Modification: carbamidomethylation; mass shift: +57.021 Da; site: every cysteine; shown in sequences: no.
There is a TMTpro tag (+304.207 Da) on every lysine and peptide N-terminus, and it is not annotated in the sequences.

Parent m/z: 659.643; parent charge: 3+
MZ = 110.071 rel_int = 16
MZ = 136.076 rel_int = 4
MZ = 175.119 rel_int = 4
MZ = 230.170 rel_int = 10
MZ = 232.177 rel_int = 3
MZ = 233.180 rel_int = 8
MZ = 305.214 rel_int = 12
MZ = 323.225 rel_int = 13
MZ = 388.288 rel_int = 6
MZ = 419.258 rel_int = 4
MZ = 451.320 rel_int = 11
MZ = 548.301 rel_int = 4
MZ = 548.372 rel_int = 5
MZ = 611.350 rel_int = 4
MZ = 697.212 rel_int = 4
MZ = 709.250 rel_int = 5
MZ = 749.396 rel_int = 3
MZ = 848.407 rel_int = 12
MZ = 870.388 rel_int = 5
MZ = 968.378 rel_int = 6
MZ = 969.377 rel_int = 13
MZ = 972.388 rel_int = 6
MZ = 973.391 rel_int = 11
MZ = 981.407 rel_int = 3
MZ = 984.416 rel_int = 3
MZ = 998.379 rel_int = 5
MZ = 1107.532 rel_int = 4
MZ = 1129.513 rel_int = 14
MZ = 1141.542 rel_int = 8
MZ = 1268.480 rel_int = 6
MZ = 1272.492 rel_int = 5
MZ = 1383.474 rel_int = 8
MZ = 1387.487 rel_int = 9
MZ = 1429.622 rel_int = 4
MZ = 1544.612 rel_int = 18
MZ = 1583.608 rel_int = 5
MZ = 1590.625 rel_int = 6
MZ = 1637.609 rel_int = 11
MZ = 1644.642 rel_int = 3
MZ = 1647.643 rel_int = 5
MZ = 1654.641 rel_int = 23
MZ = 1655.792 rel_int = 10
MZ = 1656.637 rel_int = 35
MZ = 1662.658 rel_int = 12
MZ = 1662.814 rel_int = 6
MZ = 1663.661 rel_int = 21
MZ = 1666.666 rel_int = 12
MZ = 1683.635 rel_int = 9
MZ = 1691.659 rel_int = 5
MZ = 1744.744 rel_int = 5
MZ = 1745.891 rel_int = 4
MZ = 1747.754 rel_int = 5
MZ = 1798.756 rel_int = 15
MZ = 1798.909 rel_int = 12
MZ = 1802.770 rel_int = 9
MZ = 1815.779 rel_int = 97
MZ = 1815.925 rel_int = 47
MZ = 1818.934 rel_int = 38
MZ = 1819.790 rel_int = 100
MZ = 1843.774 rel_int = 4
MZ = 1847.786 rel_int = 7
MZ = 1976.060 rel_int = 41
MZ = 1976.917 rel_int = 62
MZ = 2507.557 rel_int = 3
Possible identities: {"NEGQDAMMYCK, carrying a sodium ion in place of a proton (+21.982 Da) at an undetermined site": "40%"}
Peak assignments:
- y1, 451.320
- y2, 611.350
- y6, 1107.532
- y9, 1429.622
- b1, 419.258
- b2, 548.301
- b5, 870.388
- precursor, 1976.917
- Y immonium, 136.076
- cleaved tag, 305.214

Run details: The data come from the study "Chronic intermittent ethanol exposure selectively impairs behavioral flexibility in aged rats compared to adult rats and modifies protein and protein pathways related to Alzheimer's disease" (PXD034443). Material from Rattus norvegicus was analysed. Experimental condition: material: hippocampus; time: aged (70 weeks old at start); tmt mix: ethanol gavage and water gavage rats; fraction: 20. Digestion enzyme: trypsin. Instrument for these spectra: Q Exactive HF.